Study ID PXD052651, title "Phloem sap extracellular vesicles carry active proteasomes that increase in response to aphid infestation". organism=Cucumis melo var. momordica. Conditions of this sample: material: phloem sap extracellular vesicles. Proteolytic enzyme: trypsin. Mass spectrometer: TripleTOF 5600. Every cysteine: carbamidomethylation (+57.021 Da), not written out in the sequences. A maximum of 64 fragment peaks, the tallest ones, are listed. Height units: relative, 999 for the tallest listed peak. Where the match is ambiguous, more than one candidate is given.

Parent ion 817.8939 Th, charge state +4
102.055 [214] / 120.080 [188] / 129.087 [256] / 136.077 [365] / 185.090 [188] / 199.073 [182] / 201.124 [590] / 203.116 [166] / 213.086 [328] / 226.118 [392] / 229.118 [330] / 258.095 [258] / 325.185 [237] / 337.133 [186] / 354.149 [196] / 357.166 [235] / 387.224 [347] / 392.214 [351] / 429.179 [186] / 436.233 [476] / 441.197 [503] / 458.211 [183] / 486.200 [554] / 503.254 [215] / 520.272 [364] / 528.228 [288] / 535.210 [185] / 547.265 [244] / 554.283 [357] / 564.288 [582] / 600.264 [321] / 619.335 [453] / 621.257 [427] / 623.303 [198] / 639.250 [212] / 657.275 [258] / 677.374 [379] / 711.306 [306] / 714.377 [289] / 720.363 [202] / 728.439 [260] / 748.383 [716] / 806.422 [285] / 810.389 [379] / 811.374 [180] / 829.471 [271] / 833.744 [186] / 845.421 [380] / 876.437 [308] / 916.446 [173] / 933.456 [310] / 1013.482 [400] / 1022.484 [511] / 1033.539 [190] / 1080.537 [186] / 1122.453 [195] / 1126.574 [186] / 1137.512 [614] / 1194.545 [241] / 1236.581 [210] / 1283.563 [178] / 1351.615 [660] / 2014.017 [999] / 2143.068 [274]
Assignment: [+42.0106]-SSPDVELPCVEPQVPIKDVDSEEIQGFGR, probability 99%
Modified residues: acetylation on the N-terminus
Matched intensity: 43%
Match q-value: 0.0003
Protein match: Cystatin (E5676_scaffold98G00040, A0A5D3C5B1)
Protein positions: 2-30
Species: Cucumis melo
Observed mass: 3267.546 Da
Residues whose order the peaks leave open: S1-V5, P8-V10, P12-V14, P15-K17, S21-E22, G26-R29
What each peak is:
y4 436.23
y5 564.29
y6 677.37
y7 806.42
y9 1022.48
y10 1137.51
y11 1236.58
y12 1351.62
y15^2 845.42
y18 2014.02
y19 2143.07
y22^3 833.74
b5 528.23
b6 657.28
y5-NH3 547.27
b2-H2O 199.07
b6-H2O 639.25
a1 102.06
internal PQV 325.19
internal PDVE 441.20
internal PCVE 486.20
internal PDVEL 554.28
immonium F 120.08